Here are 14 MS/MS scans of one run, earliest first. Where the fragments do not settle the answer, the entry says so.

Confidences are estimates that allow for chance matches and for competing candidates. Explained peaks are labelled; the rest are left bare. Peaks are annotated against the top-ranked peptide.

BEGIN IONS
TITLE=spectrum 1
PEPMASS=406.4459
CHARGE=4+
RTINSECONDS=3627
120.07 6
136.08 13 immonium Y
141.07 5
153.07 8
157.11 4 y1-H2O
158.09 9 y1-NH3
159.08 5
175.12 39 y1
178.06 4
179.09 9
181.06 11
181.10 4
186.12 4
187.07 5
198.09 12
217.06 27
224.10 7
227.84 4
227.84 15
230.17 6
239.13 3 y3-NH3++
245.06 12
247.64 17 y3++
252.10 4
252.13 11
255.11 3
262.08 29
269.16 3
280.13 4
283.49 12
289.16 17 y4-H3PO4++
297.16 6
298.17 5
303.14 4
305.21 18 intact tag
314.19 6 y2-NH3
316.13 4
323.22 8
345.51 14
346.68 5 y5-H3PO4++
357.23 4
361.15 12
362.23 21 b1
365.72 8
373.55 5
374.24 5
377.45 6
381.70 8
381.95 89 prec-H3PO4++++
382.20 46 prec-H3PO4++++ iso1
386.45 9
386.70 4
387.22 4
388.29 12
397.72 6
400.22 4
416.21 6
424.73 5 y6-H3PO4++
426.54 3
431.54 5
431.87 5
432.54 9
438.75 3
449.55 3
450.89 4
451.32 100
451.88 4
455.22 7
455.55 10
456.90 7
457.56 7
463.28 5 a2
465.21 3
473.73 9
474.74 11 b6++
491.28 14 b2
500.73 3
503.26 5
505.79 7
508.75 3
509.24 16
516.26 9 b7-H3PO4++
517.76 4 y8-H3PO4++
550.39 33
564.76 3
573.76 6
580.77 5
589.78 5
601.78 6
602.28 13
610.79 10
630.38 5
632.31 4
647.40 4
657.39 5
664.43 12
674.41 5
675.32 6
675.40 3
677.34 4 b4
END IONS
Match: (+304.21)-GEADRDT(+79.97)YRR (confident, 99%)
PTMs: a TMTpro tag on the N-terminus and phosphorylation on T7
Formula: C57[13C]7H105N20[15N]2O25P
From protein: Small ribosomal subunit protein eS10 (RPS10, P46783)
Residues: 120-129

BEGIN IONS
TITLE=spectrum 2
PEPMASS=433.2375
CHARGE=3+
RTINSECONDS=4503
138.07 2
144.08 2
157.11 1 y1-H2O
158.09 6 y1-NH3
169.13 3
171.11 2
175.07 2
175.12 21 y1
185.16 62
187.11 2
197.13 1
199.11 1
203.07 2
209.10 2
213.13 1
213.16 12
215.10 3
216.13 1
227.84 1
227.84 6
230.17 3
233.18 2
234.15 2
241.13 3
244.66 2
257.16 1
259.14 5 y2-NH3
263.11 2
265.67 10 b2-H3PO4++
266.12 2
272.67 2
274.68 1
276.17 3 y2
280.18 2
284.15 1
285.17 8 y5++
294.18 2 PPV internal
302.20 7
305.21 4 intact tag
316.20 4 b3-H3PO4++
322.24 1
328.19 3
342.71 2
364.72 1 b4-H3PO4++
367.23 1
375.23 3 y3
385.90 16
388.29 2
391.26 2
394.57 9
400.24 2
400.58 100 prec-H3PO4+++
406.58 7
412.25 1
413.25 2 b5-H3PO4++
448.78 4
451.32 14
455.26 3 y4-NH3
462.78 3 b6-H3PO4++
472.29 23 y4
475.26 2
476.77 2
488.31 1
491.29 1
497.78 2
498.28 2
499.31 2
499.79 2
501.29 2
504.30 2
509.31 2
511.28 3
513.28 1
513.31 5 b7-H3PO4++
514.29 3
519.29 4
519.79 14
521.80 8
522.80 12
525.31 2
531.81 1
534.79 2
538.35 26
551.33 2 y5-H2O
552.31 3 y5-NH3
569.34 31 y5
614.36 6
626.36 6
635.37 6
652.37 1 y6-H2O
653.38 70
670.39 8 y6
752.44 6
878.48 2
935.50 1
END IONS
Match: (+304.21)-S(+79.97)RTPPVTR (fairly confident, 95%)
PTMs: a TMTpro tag on the N-terminus and phosphorylation on S1
Formula: C46[13C]7H94N15[15N]2O18P
From protein: Serine/arginine repetitive matrix protein 2 (SRRM2, Q9UQ35)

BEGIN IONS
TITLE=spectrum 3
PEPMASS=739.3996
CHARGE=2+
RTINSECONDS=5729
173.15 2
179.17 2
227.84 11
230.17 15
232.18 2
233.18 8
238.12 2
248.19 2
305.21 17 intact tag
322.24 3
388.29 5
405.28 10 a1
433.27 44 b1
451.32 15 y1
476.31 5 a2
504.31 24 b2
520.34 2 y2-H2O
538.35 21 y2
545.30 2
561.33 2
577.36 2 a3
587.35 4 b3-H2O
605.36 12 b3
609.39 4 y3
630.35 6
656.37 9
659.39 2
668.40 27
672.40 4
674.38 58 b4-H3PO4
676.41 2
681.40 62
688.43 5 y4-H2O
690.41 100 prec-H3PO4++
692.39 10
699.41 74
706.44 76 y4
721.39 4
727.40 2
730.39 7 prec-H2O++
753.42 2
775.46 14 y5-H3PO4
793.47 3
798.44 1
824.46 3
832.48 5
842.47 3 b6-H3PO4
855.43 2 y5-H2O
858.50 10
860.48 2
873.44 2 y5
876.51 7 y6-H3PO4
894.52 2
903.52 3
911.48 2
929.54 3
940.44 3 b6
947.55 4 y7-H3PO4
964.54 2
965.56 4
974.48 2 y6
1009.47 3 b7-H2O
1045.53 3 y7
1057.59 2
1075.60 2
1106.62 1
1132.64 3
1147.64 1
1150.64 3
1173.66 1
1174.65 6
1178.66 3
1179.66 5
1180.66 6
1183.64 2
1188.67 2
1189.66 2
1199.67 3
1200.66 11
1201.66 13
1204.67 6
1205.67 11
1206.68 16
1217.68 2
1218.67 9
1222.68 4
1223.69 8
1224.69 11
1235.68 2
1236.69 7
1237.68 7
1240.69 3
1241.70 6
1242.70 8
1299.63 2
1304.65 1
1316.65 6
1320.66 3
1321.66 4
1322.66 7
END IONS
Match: (+304.21)-QATS(+79.97)PASK(+304.21) (confident, 99%)
PTMs: a TMTpro tag on the N-terminus, phosphorylation on S4 and a TMTpro tag on K8
Formula: C48[13C]14H107N12[15N]4O22P
From protein: Nucleolar transcription factor 1 (UBTF, P17480)
Residues: 386-393

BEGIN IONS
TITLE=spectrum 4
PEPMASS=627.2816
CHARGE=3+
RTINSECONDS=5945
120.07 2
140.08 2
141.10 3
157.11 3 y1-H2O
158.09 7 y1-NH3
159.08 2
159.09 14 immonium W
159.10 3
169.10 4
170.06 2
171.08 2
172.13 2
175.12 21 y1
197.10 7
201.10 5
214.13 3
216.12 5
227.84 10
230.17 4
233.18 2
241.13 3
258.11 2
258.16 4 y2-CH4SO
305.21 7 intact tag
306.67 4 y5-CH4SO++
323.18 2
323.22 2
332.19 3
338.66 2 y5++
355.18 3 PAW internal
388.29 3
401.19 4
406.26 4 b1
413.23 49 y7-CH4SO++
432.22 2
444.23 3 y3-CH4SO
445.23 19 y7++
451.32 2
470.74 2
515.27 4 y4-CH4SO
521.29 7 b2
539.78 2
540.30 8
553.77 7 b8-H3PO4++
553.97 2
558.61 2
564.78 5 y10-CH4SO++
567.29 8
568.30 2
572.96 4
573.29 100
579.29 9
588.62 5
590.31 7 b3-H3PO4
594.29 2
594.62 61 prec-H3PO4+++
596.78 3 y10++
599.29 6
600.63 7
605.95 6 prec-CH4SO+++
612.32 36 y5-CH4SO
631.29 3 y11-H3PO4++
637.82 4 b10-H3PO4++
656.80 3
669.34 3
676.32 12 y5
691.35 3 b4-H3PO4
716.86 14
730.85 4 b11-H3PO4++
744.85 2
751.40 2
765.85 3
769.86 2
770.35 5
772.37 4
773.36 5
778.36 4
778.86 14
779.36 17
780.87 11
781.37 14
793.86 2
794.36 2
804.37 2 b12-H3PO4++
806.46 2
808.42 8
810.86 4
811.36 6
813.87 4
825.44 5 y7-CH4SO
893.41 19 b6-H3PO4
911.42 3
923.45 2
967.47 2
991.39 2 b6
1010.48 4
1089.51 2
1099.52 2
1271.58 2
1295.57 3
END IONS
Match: (+304.21)-TDS(+79.97)TSDGRPAWM(+15.99)R (fairly confident, 95%)
PTMs: a TMTpro tag on the N-terminus, phosphorylation on S3 and oxidation on M12
Formula: C68[13C]7H120N21[15N]2O29PS
From protein: Cytoplasmic dynein 1 heavy chain 1 (DYNC1H1, Q14204)
Residues: 4366-4378

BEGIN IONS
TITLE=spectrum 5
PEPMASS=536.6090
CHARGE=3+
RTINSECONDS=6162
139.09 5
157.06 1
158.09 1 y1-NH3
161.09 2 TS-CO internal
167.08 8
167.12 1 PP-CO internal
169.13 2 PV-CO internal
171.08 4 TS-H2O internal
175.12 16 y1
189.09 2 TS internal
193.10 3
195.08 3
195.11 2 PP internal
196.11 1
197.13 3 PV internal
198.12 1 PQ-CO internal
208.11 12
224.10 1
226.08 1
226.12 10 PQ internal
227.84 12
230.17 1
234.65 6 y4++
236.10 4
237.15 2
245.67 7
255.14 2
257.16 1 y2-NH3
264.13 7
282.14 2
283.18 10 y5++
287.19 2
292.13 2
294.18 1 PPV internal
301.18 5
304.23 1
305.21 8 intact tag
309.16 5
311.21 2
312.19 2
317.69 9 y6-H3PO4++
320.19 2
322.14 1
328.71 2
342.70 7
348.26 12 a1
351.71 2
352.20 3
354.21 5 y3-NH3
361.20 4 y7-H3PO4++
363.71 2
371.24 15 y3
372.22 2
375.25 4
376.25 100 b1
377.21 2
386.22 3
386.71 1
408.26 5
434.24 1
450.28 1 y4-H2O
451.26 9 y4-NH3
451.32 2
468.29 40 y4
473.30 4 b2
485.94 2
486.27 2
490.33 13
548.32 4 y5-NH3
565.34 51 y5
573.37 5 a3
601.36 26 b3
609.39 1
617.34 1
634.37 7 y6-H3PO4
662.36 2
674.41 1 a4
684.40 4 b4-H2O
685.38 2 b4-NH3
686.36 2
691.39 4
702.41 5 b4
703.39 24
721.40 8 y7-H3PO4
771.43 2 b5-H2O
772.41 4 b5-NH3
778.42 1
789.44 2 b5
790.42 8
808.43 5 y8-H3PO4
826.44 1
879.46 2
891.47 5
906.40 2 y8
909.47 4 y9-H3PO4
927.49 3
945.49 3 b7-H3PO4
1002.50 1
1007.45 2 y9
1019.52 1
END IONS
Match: (+304.21)-APQTSSS(+79.97)PPPVR (confident, 98%)
PTMs: a TMTpro tag on the N-terminus and phosphorylation on S7
Formula: C60[13C]7H112N17[15N]2O24P
From protein: Serine/arginine repetitive matrix protein 1 (SRRM1, Q8IYB3)
Residues: 690-701

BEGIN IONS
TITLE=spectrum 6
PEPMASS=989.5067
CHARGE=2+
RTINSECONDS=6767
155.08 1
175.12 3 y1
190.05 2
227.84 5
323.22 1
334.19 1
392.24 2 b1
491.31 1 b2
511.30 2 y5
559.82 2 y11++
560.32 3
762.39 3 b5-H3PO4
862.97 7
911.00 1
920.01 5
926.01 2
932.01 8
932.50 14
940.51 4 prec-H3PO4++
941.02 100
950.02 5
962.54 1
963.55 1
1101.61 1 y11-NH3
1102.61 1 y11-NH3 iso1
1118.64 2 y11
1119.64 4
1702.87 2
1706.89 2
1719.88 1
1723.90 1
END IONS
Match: (+304.21)-SVS(+79.97)SDSLGPPRPAPAR (leaning, 65%); or (+304.21)-SVSS(+79.97)DSLGPPRPAPAR (doubtful, 25%)
Too few site-determining ions to place the modification firmly.
From protein: Calmodulin-regulated spectrin-associated protein 3 (CAMSAP3, Q9P1Y5)
Residues: 429-444

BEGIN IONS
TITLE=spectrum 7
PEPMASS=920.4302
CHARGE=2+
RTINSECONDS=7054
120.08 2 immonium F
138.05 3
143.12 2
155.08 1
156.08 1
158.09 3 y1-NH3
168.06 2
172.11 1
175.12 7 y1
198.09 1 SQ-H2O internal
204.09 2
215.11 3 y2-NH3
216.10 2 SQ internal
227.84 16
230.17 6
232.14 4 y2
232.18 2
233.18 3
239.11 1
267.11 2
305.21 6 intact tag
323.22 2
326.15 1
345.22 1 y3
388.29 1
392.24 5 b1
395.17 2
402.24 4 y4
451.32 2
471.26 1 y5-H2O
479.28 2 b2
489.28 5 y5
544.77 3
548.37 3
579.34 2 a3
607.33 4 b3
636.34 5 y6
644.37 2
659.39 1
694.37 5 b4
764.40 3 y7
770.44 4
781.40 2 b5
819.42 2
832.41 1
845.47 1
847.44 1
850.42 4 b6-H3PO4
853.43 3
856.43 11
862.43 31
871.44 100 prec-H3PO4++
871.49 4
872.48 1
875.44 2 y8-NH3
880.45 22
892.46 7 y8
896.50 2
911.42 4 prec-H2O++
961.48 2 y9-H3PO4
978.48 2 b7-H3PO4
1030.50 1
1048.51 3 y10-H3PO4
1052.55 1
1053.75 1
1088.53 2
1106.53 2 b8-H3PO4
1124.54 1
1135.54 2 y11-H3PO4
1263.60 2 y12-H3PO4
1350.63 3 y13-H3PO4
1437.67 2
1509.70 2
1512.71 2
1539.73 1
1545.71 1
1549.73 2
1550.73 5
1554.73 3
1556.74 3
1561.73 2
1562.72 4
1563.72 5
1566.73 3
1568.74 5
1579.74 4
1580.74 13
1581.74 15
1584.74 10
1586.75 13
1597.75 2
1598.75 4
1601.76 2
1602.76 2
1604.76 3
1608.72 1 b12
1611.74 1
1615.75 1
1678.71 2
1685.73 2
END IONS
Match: (+304.21)-SSQSSS(+79.97)QQFSGIGR (confident, 98%)
PTMs: a TMTpro tag on the N-terminus and phosphorylation on S6
Formula: C66[13C]7H120N21[15N]2O30P
From protein: Probable ATP-dependent RNA helicase DDX17 (DDX17, Q92841)
Residues: 671-684

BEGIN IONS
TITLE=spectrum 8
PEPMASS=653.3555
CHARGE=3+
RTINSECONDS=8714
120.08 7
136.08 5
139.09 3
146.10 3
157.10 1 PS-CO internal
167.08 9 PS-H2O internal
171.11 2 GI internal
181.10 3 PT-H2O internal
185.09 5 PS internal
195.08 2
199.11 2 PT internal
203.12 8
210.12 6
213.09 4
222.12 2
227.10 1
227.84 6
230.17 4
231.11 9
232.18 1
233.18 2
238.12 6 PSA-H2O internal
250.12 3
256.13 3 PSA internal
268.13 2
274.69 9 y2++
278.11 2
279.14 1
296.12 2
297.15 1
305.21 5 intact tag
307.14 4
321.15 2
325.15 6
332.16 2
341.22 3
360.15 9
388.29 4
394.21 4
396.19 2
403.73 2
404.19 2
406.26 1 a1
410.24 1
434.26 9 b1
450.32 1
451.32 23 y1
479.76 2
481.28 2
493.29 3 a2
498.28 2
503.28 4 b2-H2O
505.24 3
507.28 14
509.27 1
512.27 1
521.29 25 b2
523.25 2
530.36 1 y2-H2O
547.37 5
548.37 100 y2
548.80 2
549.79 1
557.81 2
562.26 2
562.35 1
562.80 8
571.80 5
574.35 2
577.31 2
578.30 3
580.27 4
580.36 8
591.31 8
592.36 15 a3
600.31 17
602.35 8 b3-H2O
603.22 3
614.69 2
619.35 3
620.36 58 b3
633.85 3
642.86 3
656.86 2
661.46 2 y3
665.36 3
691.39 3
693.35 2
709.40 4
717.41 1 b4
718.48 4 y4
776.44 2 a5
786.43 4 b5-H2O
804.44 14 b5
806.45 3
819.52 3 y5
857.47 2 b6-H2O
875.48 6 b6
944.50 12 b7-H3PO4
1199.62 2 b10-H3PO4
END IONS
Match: (+304.21)-ESVPSAS(+79.97)PTGIPK(+304.21) (confident, 99%)
PTMs: a TMTpro tag on the N-terminus, phosphorylation on S7 and a TMTpro tag on K13
Formula: C71[13C]14H143N16[15N]4O29P
From protein: Intermembrane lipid transfer protein VPS13D (VPS13D, Q5THJ4)
Residues: 2073-2085

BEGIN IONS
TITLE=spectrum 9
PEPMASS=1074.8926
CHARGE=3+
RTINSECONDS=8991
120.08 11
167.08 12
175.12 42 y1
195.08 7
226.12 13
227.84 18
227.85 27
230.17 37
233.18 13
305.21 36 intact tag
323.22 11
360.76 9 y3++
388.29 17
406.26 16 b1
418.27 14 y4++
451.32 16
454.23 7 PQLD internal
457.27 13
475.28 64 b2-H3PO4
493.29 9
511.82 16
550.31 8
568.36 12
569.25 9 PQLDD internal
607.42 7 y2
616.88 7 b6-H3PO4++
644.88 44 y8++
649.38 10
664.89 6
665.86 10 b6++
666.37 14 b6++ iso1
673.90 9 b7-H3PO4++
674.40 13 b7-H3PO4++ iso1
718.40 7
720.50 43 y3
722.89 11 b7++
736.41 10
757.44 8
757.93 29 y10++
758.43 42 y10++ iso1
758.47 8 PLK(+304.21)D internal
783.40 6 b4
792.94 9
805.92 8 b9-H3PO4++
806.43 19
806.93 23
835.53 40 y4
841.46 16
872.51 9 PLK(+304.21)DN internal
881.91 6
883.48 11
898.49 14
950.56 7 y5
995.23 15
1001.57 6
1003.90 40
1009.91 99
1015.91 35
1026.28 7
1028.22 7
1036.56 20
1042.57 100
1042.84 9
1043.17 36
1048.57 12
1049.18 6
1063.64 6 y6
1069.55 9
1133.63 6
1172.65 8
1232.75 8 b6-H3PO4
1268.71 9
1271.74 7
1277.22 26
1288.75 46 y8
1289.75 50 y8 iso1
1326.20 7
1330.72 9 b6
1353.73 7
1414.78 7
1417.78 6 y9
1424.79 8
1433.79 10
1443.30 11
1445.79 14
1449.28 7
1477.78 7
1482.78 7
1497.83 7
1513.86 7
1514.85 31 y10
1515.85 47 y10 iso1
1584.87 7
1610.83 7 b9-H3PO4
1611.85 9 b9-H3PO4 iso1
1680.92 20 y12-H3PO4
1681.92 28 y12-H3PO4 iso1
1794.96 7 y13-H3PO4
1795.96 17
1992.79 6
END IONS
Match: (+304.21)-TS(+79.97)PLK(+304.21)DNPS(+79.97)PEPQLDDIK(+304.21)R (confident, 99%)
PTMs: a TMTpro tag on the N-terminus, phosphorylation on S2, a TMTpro tag on K5, phosphorylation on S9 and a TMTpro tag on K18
Formula: C116[13C]21H229N29[15N]6O48P2
From protein: ELL-associated factor 1 (EAF1, Q96JC9)
Residues: 157-175

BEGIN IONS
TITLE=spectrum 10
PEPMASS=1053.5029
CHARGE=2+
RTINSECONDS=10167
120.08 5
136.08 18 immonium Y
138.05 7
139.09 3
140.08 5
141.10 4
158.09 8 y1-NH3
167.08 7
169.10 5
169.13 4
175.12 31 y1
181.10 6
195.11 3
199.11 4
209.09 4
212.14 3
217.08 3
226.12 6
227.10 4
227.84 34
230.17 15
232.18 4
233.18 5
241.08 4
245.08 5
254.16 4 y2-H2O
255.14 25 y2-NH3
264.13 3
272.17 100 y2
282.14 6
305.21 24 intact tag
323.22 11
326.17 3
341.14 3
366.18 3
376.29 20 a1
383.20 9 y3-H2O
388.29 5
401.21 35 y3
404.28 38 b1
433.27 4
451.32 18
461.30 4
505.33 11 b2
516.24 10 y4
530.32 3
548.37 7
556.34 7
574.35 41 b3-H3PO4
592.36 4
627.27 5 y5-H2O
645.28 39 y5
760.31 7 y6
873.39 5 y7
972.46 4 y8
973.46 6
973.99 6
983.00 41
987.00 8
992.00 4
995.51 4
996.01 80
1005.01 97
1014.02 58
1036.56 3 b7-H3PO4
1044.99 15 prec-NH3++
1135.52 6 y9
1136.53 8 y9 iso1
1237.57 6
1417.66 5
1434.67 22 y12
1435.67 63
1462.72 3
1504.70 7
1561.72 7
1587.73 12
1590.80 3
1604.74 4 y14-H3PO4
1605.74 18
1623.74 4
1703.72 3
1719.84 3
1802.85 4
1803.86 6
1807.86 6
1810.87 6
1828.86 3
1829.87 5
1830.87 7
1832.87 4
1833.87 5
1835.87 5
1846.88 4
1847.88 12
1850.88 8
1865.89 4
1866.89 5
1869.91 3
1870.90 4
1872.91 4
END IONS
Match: (+304.21)-VTS(+79.97)PTTYVLDEDEPR (fairly confident, 95%)
PTMs: a TMTpro tag on the N-terminus and phosphorylation on S3
Formula: C82[13C]7H142N19[15N]2O35P
From protein: Cytosolic carboxypeptidase 1 (AGTPBP1, Q9UPW5)
Residues: 1166-1180

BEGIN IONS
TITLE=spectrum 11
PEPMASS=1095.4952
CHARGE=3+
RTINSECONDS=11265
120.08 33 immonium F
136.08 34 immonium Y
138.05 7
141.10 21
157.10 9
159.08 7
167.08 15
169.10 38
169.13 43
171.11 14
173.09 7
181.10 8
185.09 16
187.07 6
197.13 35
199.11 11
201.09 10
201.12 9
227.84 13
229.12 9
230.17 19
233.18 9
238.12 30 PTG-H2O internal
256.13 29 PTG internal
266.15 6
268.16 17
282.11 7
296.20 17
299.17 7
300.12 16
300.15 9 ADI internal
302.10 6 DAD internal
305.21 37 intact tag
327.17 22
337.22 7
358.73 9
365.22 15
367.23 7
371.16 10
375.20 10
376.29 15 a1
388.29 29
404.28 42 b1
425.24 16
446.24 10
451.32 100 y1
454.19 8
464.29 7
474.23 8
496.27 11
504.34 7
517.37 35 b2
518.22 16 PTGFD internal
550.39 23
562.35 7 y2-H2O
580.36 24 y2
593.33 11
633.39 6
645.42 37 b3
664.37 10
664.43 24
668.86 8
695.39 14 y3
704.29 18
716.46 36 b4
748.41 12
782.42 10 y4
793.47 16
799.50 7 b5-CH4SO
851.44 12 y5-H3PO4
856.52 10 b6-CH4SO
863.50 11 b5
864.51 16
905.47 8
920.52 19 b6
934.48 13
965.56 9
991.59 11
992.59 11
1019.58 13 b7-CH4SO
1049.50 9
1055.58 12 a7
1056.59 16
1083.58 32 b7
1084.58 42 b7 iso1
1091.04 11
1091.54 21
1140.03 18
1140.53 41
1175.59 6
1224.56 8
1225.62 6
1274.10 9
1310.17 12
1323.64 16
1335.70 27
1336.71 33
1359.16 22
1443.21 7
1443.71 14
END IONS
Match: (+304.21)-VLQAM(+15.99)GYPTGFDADIEC(+57.02)M(+15.99)S(+79.97)SDEK(+304.21) (fairly confident, 85%); or (+304.21)-VLQAM(+15.99)GYPT(+79.97)GFDADIEC(+57.02)M(+15.99)SSDEK(+304.21) (doubtful, 5%)
Too few site-determining ions to place the modification firmly.
PTMs: a TMTpro tag on the N-terminus, oxidation on M5, carbamidomethylation on C17, oxidation on M18, phosphorylation on S19 and a TMTpro tag on K23
Formula: C124[13C]14H217N28[15N]4O51PS3
From protein: Spermatid perinuclear RNA-binding protein (STRBP, Q96SI9)
Residues: 447-469

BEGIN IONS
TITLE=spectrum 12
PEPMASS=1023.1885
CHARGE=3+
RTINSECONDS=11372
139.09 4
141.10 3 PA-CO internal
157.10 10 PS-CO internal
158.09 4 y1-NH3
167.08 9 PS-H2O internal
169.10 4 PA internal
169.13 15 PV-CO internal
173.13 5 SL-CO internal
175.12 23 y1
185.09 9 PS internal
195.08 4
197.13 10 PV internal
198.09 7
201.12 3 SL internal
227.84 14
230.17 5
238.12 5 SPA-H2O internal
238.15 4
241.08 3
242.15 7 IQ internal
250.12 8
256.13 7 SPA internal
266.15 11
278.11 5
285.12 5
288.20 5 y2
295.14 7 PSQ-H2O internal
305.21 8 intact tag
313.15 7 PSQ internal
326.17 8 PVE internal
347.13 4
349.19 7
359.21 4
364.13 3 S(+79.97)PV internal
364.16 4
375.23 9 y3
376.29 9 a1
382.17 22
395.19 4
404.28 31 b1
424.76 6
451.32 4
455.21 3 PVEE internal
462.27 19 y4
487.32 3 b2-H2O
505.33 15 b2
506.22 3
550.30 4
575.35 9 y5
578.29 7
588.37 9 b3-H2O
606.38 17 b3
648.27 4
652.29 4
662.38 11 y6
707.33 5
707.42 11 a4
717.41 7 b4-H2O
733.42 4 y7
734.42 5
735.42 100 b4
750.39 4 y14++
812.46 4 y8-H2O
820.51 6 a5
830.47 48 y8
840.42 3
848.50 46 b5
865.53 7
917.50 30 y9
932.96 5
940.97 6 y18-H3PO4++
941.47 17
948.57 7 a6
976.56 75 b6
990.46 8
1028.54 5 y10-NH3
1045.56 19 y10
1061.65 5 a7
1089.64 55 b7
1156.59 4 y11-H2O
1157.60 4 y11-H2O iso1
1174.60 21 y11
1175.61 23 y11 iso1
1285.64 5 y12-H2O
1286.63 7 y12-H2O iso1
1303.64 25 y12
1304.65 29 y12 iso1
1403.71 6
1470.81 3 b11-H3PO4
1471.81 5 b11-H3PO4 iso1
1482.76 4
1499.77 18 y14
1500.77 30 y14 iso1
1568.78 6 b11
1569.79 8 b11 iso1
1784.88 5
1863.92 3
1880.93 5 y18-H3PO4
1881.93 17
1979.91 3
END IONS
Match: (+304.21)-VTTEIQLPSQS(+79.97)PVEEQSPASLSSLR (leaning, 65%); or (+304.21)-VTTEIQLPS(+79.97)QSPVEEQSPASLSSLR (doubtful, 35%)
Too few site-determining ions to place the modification firmly.
From protein: LIM domain only protein 7 (LMO7, Q8WWI1)
Residues: 857-881

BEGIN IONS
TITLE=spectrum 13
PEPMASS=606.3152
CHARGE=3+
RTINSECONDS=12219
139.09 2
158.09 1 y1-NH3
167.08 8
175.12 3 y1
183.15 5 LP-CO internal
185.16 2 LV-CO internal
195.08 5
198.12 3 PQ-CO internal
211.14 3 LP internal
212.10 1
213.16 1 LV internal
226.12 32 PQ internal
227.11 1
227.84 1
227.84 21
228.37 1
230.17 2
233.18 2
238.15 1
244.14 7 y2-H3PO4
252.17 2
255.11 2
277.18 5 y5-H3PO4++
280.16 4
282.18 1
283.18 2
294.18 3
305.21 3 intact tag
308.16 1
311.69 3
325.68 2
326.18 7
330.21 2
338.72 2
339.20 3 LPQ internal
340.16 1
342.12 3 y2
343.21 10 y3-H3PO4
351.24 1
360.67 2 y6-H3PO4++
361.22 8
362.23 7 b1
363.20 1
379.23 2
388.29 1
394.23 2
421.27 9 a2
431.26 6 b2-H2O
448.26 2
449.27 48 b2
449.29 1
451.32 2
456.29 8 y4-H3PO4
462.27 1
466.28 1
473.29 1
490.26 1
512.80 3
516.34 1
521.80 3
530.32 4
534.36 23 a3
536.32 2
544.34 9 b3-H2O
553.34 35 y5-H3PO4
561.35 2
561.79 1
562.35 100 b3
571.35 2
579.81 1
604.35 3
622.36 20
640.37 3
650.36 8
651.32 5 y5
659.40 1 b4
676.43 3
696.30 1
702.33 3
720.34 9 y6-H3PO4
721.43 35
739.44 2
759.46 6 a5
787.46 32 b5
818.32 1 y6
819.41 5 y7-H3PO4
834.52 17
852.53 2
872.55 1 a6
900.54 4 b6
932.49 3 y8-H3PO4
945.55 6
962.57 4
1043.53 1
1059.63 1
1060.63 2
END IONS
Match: (+304.21)-GSLPQLVS(+79.97)PIVS(+79.97)R (confident, 99%)
PTMs: a TMTpro tag on the N-terminus, phosphorylation on S8 and phosphorylation on S12
Formula: C68[13C]7H132N18[15N]2O27P2
From protein: Multiple PDZ domain protein (MPDZ, O75970)
Residues: 223-235

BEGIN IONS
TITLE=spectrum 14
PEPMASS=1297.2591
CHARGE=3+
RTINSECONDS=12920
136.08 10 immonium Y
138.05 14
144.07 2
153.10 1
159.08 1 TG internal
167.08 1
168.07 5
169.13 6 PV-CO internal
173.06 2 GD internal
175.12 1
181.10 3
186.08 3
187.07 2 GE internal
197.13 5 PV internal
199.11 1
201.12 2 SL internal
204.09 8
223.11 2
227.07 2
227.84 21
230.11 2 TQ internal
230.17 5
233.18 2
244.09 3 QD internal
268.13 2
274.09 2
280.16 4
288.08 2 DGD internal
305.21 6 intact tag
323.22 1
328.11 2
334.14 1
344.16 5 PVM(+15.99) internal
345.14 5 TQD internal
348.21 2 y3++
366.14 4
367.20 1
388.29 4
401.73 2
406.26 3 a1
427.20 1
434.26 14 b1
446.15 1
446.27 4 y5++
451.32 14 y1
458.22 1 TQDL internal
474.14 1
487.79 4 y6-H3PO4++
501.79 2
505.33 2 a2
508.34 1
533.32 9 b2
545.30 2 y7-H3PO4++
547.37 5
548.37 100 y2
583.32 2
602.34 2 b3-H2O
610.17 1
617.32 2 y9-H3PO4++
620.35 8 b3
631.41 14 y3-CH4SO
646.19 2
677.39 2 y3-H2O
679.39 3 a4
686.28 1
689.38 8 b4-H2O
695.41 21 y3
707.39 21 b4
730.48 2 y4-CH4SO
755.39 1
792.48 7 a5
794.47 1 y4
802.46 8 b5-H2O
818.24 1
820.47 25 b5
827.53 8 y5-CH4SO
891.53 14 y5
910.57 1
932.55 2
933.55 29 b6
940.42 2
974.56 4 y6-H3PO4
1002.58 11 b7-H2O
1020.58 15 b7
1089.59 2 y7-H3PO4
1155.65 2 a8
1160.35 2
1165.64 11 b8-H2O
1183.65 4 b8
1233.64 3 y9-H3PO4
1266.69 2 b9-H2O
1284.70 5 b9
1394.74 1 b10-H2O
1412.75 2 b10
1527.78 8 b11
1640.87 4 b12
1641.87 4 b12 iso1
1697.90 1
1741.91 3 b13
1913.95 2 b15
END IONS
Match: (+304.21)-EVSSLLSYTQDLTGDGDGEDGDGSDT(+79.97)PVM(+15.99)PK(+304.21) (confident, 98%)
PTMs: a TMTpro tag on the N-terminus, phosphorylation on T26, oxidation on M29 and a TMTpro tag on K31
Formula: C147[13C]14H256N35[15N]4O67PS
From protein: DNA (cytosine-5)-methyltransferase 3B (DNMT3B, Q9UBC3)
Residues: 59-89

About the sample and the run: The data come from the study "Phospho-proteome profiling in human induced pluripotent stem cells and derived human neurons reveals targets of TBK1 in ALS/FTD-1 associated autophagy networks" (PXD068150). Sample from Homo sapiens. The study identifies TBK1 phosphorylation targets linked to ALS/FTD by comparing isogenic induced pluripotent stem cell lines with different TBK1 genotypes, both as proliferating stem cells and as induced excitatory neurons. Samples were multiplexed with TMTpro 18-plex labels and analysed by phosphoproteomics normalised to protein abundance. Recorded for this sample: method: TMTpro 18-plex, Orbitrap HCD MS2. Protease used: trypsin. Fragmentation by HCD.